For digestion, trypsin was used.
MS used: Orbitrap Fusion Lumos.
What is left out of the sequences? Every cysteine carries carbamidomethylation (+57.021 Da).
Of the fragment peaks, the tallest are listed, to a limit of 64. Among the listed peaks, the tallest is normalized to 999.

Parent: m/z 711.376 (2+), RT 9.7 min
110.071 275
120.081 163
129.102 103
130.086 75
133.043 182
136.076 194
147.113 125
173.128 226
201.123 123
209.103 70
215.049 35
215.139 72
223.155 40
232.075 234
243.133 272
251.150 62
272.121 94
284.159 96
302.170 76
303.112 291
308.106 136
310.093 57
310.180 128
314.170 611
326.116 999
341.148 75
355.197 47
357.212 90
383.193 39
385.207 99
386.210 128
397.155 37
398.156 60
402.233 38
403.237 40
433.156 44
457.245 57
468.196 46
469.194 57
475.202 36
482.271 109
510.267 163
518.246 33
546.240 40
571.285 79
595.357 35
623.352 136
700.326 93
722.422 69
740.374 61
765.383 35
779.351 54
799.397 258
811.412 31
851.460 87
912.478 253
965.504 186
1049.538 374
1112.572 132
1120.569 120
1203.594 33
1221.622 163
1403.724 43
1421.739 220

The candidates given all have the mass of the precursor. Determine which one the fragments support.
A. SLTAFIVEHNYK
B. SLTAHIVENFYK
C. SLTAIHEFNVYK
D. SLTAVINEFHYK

B (SLTAHIVENFYK). Totals of matched b and y ions: 8 for A, 18 for B, 10 for C and 8 for D.

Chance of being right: 99%
Labelled peaks: 1049.538 y8 | 110.071 imm(H) | 799.397 y6 | 912.478 y7 | 173.128 a2 | 1421.739 precursor | 136.076 imm(Y) | 965.504 b9 | 510.267 b5 | 1221.622 y10 | 120.081 imm(F) | 623.352 b6 | 1112.572 b10 | 310.180 y2 | 147.113 y1 | 201.123 b2 | 1120.569 y9 | 482.271 a5 | 129.102 y1-H2O | 284.159 b3-H2O | 700.326 y5 | 851.460 b8 | 571.285 y4 | 302.170 b3 | 130.086 y1-NH3 | 215.139 int LT | 209.103 int AH | 722.422 b7 | 251.150 int HI | 457.245 y3 | 355.197 b4-H2O | 223.155 int HI-CO | 595.357 a6